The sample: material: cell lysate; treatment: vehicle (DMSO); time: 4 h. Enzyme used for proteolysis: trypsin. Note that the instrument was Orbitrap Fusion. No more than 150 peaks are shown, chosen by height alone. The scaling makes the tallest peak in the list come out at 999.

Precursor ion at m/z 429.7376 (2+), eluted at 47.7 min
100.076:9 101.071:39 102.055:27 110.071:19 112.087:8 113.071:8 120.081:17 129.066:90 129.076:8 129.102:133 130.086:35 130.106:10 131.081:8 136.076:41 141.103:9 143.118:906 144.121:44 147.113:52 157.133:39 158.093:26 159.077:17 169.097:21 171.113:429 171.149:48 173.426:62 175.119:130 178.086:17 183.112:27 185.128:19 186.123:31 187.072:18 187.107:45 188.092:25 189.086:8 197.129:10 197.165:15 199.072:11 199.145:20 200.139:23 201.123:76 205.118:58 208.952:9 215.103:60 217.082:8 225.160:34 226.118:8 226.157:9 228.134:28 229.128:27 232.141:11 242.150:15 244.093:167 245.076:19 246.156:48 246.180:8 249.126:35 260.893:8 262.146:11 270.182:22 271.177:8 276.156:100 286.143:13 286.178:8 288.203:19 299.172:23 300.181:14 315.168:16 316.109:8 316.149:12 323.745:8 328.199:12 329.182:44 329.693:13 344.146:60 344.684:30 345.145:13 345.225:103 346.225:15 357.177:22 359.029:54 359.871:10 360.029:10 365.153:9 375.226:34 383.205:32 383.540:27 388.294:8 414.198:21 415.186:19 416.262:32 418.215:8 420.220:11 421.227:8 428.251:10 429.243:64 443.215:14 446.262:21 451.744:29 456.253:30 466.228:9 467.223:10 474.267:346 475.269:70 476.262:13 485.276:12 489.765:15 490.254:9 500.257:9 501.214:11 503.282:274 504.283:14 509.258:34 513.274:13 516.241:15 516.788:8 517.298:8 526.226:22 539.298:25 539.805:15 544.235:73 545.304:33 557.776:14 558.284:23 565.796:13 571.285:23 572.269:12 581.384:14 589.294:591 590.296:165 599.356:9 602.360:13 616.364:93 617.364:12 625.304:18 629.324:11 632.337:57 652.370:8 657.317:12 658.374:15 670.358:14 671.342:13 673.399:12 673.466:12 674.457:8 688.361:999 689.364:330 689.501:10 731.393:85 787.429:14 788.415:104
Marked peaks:
688.36  y6
143.12  a2
589.29  y5
171.11  b2
474.27  y4
689.36  y6 isotope
590.30  y5 isotope
175.12  y1
345.23  y3
475.27  y4 isotope
344.15  internal VDE
215.10  internal VD
171.15  internal VV-CO
246.16  y2
187.11  internal VD-CO
144.12  a2 isotope
344.68  y6++
456.25  y4-H2O
102.06  imm E
229.13  y2-NH3
158.09  y1-NH3
571.29  y5-H2O
270.18  b3
199.15  internal VV
245.08  internal DE
346.23  y3 isotope
670.36  y6-H2O
787.43  y7
443.22  internal VVDE
671.34  y6-NH3
286.14  y5-H2O++
328.20  y3-NH3
572.27  y5-NH3
112.09  imm R-NH3
217.08  internal DE-CO
Candidates, best first: {"AVVDEVAR": "99%"}
Monoisotopic mass: 857.4607 Da | Intensity explained: 60% | Bonds covered: 7 of 7 | Protein match: Protein translocase subunit SecA (secA, A0ABV1DBN3) | Position in protein: 437-444 | Measured neutral mass: 857.461 Da | Residues whose order the peaks leave open: none
Likely co-fragmented peptide: EREELSEQIR, charge 3, m/z 430.22; its peaks: y2 288.20, y3 416.26, b4 544.24, y4 545.30, y5 632.34, b5 657.32